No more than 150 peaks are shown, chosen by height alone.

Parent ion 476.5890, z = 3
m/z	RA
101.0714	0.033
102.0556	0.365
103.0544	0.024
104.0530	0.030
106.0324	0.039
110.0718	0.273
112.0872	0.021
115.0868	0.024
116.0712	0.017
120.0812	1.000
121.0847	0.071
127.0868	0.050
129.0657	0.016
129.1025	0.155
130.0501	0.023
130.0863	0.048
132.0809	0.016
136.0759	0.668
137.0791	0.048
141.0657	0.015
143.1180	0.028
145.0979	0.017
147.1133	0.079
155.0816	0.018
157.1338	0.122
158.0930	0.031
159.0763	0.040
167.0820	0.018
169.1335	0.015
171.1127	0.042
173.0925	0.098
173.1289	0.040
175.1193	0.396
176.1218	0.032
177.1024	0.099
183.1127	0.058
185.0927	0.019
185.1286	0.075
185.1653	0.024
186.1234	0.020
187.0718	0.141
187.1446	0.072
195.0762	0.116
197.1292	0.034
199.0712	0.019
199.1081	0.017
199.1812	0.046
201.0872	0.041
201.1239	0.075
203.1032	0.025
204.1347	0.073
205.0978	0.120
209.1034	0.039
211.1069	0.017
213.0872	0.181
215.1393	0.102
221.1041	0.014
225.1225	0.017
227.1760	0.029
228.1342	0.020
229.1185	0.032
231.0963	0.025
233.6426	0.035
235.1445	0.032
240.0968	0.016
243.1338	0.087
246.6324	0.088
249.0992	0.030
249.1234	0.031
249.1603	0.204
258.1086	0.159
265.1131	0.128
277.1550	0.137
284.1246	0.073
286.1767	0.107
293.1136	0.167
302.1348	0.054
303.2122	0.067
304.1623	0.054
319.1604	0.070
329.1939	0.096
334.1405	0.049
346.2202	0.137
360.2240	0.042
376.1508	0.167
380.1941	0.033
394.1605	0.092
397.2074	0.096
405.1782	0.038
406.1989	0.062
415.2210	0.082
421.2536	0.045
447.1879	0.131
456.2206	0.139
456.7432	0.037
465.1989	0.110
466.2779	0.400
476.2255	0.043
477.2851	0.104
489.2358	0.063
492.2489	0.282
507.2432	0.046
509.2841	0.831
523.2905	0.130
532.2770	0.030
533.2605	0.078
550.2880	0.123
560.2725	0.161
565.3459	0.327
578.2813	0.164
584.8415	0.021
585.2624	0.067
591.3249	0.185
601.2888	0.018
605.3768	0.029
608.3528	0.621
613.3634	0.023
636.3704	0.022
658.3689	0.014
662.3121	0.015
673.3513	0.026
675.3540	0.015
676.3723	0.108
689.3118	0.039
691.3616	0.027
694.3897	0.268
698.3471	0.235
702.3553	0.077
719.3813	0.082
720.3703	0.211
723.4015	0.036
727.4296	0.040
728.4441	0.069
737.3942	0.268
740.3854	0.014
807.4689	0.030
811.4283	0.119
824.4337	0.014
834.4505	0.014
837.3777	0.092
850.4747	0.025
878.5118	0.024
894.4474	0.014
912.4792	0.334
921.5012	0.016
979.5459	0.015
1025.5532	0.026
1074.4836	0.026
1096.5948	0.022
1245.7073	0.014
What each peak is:
m/z 175.1193: y1
m/z 346.2202: y2
m/z 509.2841: y3
m/z 608.3528: y4
m/z 737.3942: y5
m/z 850.4747: y6
m/z 277.1550: b2
m/z 406.1989: b3
m/z 507.2432: b4
m/z 578.2813: b5
m/z 691.3616: b6
m/z 158.0930: y1-NH3
m/z 329.1939: y2-NH3
m/z 246.6324: y3-NH3²⁺
m/z 591.3249: y4-NH3
m/z 719.3813: y5-H2O
m/z 720.3703: y5-NH3
m/z 489.2358: b4-H2O
m/z 560.2725: b5-H2O
m/z 673.3513: b6-H2O
m/z 249.1603: a2
m/z 550.2880: a5
m/z 284.1246: internal ETA-H2O
m/z 286.1767: internal TAL
m/z 302.1348: internal ETA
m/z 376.1508: internal YET-H2O
m/z 394.1605: internal YET
m/z 415.2210: internal ETAL
m/z 465.1989: internal YETA
m/z 102.0556: Imm-E
m/z 112.0872: Imm-R-NH3
m/z 136.0759: Imm-Y
m/z 137.0791: Imm-Y isotope
m/z 176.1218: y1 isotope
Putative peptide: IYETALEVYK[Carbamyl]R
Estimated confidence: 90%
Mods: carbamylation on K10
Calculated monoisotopic mass: 1426.7456 Da
Explained intensity: 40%
Bond coverage: 9 of 10
Protein's organism: Enterobacter cloacae
Measured neutral mass: 1426.745 Da

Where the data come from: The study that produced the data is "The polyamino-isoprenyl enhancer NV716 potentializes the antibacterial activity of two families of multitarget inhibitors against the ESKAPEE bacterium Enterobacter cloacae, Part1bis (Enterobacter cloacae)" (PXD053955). Biological source: Enterobacter cloacae. The protein sample was treated with trypsin for digestion. Which instrument? Q Exactive Plus. Charge deconvolution was applied to those fragments whose charge was readable.